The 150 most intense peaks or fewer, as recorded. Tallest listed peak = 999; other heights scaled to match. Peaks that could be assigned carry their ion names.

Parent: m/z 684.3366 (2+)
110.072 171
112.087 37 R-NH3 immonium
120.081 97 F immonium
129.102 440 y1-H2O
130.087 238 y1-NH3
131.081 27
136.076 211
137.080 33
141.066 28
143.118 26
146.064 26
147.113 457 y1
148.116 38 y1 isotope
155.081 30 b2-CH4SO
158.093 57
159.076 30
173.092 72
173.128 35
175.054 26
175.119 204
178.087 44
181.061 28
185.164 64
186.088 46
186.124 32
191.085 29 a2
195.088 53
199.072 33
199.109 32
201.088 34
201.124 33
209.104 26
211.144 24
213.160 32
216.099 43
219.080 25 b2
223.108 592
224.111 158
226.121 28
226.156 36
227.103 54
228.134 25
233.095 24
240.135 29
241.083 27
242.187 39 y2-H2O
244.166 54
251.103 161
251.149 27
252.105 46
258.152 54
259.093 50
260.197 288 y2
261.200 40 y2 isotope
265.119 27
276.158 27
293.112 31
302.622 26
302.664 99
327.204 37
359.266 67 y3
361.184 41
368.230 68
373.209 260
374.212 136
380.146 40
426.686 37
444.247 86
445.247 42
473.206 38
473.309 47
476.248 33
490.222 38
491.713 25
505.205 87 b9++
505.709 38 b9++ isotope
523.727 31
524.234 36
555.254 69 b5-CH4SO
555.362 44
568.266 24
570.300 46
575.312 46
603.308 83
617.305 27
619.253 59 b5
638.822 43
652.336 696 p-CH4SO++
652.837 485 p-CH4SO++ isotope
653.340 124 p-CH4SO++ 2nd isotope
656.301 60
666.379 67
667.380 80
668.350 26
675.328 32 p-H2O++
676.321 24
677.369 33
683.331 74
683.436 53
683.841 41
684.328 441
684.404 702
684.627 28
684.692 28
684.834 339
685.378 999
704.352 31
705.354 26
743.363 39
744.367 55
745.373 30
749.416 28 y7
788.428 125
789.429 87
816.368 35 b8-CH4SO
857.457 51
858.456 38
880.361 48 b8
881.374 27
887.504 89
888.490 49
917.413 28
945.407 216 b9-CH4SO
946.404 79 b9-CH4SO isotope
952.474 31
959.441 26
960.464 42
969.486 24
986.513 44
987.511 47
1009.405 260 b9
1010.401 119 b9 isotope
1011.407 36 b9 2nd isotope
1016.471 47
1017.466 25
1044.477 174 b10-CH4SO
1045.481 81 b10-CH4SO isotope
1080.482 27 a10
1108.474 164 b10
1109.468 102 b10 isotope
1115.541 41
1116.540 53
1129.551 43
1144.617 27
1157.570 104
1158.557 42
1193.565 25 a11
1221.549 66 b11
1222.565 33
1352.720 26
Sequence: AM(+15.99)REDGGFEVIK - very likely
Elemental formula: C58H94N16O20S
Theoretical neutral mass: 1366.6551 Da
Bond coverage: 6 of 11
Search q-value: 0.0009
Taxon: Brachypodium distachyon
Another precursor seems to contribute: MSGGDHIHAGTVVGKLEGER/3 at m/z 684.01, with y1 175.119, y3 361.184, y4 490.222, y5 603.308, y7 788.428, y13 1352.720

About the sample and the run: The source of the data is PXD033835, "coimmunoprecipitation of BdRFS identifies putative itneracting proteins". The sample is from Brachypodium distachyon. Sample details: material: leaf; health: healthy; extract: co-immunoprecipitation eluate, in-gel trypsin digest. Protease used: trypsin. Acquisition: HCD on Q Exactive HF.